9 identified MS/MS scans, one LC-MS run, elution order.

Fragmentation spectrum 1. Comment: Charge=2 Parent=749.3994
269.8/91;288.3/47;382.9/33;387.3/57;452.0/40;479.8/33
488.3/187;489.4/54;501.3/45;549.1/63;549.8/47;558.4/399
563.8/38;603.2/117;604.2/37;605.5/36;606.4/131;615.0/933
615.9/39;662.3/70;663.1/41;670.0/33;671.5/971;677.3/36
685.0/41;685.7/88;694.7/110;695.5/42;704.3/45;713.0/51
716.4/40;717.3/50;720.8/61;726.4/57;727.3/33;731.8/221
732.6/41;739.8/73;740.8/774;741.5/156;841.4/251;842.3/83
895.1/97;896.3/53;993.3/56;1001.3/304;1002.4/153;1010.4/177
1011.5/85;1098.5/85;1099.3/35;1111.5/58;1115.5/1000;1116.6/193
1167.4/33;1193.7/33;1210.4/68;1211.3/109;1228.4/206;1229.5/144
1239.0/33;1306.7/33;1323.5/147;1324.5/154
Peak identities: 387.3 y3; 488.3 y4; 603.2 y5; 841.4 y7; 1001.3 y8; 501.3 y8++; 1115.5 y9; 558.4 y9++; 1228.4 y10; 615.0 y10++; 671.5 y11++; 720.8 y12++; 382.9 b4; 895.1 b8; 1010.4 b9; 1111.5 b10; 1323.5 b12; 1211.3 y10-NH3; 1324.5 y11-NH3; 993.3 b9-NH3; 489.4 y4 13C; 604.2 y5 13C; 842.3 y7 13C; 896.3 b8 13C; 1002.4 y8 13C; 1011.5 b9 13C; 1116.6 y9 13C; 1229.5 y10 13C
Hits:
* GVIINC(cam)THDTVLR 99%

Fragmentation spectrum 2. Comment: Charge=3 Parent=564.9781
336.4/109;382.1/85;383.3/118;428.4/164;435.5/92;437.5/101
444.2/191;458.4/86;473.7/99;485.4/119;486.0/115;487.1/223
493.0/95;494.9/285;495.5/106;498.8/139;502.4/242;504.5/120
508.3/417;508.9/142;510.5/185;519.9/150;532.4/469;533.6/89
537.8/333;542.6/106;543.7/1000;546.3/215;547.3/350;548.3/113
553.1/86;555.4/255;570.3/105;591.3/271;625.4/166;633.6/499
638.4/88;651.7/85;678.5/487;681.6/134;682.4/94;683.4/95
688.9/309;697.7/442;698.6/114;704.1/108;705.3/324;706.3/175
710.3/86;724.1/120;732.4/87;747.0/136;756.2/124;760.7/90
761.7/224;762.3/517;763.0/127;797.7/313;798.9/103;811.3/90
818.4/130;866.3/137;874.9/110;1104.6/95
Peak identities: 444.2 y4; 591.3 y5; 705.3 y6; 818.4 y7; 473.7 y8++; 633.6 y11++; 697.7 y12++; 762.3 y13++; 508.3 y13+++; 797.7 y14++; 428.4 b4; 494.9 b9++; 625.4 b11++; 710.3 b13++; 706.3 y6 13C
Hits:
* VAKEM(ox)GDKINFLGVR 99%

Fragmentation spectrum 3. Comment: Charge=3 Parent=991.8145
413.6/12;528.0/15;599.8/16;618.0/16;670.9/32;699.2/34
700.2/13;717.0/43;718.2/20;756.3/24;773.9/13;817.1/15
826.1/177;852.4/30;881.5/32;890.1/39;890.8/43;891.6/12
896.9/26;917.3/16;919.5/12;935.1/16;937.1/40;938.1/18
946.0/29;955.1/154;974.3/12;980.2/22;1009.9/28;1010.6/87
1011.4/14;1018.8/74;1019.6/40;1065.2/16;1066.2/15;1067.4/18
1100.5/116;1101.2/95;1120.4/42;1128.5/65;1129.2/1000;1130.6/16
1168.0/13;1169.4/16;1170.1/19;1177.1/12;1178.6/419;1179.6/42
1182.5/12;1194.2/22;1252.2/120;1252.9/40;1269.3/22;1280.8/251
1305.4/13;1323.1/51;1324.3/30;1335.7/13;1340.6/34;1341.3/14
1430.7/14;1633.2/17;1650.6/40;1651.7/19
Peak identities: 852.4 y8; 980.2 y9; 1269.3 y12; 1340.6 y13; 1650.6 y16; 826.1 y16++; 890.1 y17++; 955.1 y18++; 1018.8 y19++; 1100.5 y20++; 1129.2 y21++; 1178.6 y22++; 1252.2 y23++; 1280.8 y24++; 717.0 b7; 937.1 b9; 1194.2 b11; 1323.1 b12; 1009.9 y19-H2O++; 1010.6 y19-NH3++; 699.2 b7-H2O; 700.2 b7-H2O 13C; 718.2 b7 13C; 938.1 b9 13C; 1324.3 b12 13C; 1651.7 y16 13C
Hits:
* LGDQGFVGYQEEPNVASDSKTETFVAGK 99%

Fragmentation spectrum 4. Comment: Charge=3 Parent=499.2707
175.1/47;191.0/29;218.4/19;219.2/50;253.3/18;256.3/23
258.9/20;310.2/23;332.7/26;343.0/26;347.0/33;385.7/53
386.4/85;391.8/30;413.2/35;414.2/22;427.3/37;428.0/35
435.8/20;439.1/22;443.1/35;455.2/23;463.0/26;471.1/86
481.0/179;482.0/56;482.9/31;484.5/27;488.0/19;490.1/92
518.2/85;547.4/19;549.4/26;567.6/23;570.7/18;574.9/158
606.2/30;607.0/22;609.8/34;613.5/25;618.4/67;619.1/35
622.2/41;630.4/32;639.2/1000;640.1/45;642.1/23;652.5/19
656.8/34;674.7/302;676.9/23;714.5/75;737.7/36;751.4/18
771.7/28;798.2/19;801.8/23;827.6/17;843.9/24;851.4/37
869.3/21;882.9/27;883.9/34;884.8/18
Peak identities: 751.4 y6; 518.2 y9++; 574.9 y10++; 639.2 y11++; 674.7 y12++; 219.2 b2
Hits:
* FAEINAVVFDSRK 95%

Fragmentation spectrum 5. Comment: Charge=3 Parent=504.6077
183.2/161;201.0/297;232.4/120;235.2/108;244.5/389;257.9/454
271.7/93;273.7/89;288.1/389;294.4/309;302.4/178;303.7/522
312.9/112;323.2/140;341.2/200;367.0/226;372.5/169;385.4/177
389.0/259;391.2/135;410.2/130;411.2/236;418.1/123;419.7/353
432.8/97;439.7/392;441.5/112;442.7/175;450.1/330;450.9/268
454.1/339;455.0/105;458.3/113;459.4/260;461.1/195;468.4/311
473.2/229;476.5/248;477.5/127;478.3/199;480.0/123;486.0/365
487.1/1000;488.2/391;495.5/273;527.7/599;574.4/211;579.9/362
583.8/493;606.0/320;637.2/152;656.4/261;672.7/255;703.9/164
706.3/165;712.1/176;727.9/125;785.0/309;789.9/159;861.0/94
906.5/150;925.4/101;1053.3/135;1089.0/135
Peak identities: 606.0 y5; 303.7 y5++; 656.4 y11++; 201.0 b2; 906.5 b8; 454.1 b8++; 1053.3 b9; 527.7 b9++; 583.8 b10++
Hits:
* VTMKYPSVFLNGR 85%
* another sequence or form 15%

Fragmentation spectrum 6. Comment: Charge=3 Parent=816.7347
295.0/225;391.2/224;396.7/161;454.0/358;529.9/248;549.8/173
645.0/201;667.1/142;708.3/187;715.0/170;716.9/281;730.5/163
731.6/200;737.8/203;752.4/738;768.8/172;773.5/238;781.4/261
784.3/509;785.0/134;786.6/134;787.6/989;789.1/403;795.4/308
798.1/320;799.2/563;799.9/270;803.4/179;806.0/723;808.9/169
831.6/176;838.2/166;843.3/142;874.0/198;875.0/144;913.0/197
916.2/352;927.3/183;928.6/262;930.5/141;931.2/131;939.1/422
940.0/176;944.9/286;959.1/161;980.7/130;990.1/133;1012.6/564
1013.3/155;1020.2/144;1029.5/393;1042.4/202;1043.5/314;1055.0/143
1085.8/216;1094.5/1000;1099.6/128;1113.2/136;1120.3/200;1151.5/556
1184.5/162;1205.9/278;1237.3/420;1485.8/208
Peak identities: 787.6 y6; 781.4 y14++; 1029.5 y19++; 391.2 b4; 1099.6 b11; 716.9 b14++; 752.4 b15++; 831.6 b17++; 1094.5 b21++; 1151.5 b22++; 1485.8 b15-H2O; 930.5 b19-H2O++
Hits:
* AGYVPGKDVVLAM(ox)DAASSEFYNK 99%

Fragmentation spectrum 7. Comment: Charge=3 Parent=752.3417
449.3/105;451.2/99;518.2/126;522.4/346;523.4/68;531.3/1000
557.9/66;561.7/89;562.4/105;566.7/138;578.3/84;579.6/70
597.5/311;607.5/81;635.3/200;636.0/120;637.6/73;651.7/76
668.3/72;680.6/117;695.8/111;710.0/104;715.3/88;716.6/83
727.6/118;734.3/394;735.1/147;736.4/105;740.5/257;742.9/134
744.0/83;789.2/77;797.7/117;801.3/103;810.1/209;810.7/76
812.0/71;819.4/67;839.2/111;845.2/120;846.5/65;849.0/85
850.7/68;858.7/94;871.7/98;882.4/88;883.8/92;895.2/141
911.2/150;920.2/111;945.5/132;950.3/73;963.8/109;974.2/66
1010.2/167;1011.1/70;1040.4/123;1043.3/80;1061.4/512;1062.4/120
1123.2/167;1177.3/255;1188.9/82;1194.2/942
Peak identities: 578.3 y4; 1061.4 y9; 531.3 y9++; 566.7 y10++; 680.6 y12++; 895.2 b8; 1010.2 b9; 1123.2 b10; 562.4 b10++; 1194.2 b11; 597.5 b11++; 810.7 b15++; 839.2 b16++; 845.2 y7-H2O; 1043.3 y9-H2O; 1011.1 b9 13C; 1062.4 y9 13C
Hits:
* LNDQGGYFDLAPTDLGENC(cam)R 90%

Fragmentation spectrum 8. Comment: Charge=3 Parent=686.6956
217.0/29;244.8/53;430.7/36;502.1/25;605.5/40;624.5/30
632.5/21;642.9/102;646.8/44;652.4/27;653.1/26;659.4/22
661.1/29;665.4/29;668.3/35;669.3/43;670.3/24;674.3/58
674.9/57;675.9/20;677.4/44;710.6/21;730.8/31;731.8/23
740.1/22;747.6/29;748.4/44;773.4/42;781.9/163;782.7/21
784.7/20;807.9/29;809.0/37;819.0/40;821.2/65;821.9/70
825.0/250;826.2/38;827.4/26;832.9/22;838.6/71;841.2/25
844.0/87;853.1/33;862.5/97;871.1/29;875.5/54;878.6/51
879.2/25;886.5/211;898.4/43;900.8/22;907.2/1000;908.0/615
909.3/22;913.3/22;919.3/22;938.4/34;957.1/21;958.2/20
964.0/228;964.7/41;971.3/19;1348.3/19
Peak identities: 879.2 y15++; 907.2 y16++; 964.0 y17++; 642.9 y17+++
Hits:
* MLGDFM(ox)PIYDATVVTKLK 90%

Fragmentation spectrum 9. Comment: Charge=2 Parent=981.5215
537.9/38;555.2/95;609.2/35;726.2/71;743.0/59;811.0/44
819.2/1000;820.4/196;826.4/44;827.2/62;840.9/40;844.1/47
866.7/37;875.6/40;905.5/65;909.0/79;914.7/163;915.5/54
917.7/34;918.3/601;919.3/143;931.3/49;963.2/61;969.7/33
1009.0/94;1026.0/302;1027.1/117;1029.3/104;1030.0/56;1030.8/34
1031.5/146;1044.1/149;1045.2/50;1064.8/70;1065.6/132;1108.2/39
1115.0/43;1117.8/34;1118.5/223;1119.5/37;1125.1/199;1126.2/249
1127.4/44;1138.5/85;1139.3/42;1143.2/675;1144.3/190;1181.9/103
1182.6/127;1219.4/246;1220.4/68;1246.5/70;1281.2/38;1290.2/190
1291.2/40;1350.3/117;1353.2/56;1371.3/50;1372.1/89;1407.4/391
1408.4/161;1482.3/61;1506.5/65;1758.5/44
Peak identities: 609.2 y5; 819.2 y7; 918.3 y8; 1031.5 y9; 1118.5 y10; 1219.4 y11; 1350.3 y12; 1407.4 y13; 1506.5 y14; 555.2 b5; 743.0 b7; 844.1 b8; 931.3 b9; 1044.1 b10; 1143.2 b11; 537.9 b5-NH3; 726.2 b7-NH3; 827.2 b8-NH3; 1126.2 b11-NH3; 919.3 y8 13C; 1045.2 b10 13C; 1119.5 y10 13C; 1127.4 b11-NH3 13C; 1144.3 b11 13C; 1220.4 y11 13C; 1408.4 y13 13C
Hits:
* VLENVGMTSIVPIEFEGK 99%

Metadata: Organism: Trichococcus patagoniensis. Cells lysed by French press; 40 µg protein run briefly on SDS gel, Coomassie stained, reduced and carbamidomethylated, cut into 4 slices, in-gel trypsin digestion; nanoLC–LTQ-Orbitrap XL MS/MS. Recorded for this sample: strain: DSM 18806T; material: cells; treatment: growth at 30 °C; extract: French press lysate, in-gel tryptic digest; fraction: gel slice b. Proteins were cut into peptides with trypsin. Fragmented by CID. Expect fragment mass errors of up to 0.5 m/z.